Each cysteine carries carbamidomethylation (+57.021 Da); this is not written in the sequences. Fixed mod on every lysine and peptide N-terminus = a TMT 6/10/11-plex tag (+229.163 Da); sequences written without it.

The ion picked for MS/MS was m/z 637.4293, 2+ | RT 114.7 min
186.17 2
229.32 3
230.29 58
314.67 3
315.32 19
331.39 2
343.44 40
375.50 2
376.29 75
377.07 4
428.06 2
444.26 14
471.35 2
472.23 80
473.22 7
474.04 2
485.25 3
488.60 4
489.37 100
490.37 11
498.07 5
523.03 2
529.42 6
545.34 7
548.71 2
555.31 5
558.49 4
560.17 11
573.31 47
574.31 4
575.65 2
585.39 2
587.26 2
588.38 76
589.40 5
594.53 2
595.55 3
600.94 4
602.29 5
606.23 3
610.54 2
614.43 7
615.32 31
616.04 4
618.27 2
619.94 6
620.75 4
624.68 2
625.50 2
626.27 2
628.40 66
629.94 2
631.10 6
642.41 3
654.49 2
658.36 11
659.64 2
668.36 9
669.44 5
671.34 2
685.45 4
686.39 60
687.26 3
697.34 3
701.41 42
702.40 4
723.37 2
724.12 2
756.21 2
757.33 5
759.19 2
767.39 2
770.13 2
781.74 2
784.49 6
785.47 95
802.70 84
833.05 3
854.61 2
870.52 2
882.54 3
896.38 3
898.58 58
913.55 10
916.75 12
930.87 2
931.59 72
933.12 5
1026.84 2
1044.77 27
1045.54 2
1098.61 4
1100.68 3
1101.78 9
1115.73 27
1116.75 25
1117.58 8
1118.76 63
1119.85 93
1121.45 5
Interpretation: ITEVIIK
Certainty: probable
Calculated mass: 1272.8423 Da
Precursor error: +1.4 ppm
Share of listed intensity explained: 43%
Backbone bonds with an ion: 5 of 6
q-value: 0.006
Protein: Tubulin polyglutamylase TTLL6 (PAPYR_2728, A0ABQ8UNX8)
Location: 178-184
Order taken from the database: V4-I5
Peak labels: y1 at 376.29, y2 at 489.37, y4 at 701.41, y6 at 931.59, b1 at 343.44, b2 at 444.26, b3 at 573.31, b5 at 785.47, b6 at 898.58, y2-H2O at 471.35, y3-NH3 at 585.39, y6-H2O at 913.55, b3-H2O at 555.31, b4-H2O at 654.49, b5-H2O at 767.39, a1 at 315.32, a3 at 545.34, precursor-H2O 2+ at 628.40, y2 M+1 at 490.37, b3 M+1 at 574.31, y4 M+1 at 702.40

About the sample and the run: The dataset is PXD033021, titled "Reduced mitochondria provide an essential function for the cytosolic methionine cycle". Organism of origin: Paratrimastix pyriformis. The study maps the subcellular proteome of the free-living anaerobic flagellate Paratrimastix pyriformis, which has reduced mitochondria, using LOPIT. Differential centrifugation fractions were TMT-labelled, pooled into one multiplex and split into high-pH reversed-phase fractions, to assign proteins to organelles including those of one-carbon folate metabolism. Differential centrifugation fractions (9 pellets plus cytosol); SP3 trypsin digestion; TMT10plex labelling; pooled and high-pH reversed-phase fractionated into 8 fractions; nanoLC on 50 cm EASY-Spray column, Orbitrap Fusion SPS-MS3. Sample details: material: cells; tmt channels: differential centrifugation subcellular fractions (LOPIT). Proteolytic enzyme: trypsin. Precursors were fragmented using CID; instrument: Orbitrap Fusion. MS2 resolution: low (0.5 m/z tolerance).